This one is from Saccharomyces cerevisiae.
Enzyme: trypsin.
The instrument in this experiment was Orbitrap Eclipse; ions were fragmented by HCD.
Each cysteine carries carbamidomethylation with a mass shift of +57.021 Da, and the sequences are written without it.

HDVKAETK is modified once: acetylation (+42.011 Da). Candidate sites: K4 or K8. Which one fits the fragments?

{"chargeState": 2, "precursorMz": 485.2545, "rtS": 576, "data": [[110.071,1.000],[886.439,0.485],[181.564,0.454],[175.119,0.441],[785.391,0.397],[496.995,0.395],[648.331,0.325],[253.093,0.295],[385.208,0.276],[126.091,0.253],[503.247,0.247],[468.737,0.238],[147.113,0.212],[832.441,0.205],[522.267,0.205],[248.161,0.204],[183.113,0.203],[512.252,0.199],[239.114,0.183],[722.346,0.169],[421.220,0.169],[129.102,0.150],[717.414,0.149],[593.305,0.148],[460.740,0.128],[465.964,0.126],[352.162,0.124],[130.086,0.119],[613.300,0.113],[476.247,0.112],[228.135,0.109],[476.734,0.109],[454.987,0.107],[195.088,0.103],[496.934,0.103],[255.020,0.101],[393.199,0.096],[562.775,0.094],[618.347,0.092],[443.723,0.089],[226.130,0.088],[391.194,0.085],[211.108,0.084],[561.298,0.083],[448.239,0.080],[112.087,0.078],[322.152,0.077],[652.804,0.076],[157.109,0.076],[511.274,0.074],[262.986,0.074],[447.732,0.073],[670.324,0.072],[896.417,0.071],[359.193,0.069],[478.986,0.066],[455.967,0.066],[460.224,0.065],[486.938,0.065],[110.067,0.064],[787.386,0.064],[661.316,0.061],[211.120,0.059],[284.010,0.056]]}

The modification is placed on K4, which gives HDVK[Acetyl]AETK. y1+ at 147.113, y2+ at 248.161 and b4+ at 522.267: consistent with K4, not with K8.

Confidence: almost certain, 99%
Annotated peaks: imm H 110.071, imm K(ac)-NH3 126.091, y1-H2O+ 129.102, y1-NH3+ 130.086, y1+ 147.113, y2+ 248.161, b2+ 253.093, b3+ 352.162, y3-H2O+ 359.193, internal DVK[Acetyl] 385.208, y4+ 448.239, precursor-H2O++ 476.247, b4+ 522.267, b5+ 593.305, y5+ 618.347, y6+ 717.414, b6+ 722.346, y7+ 832.441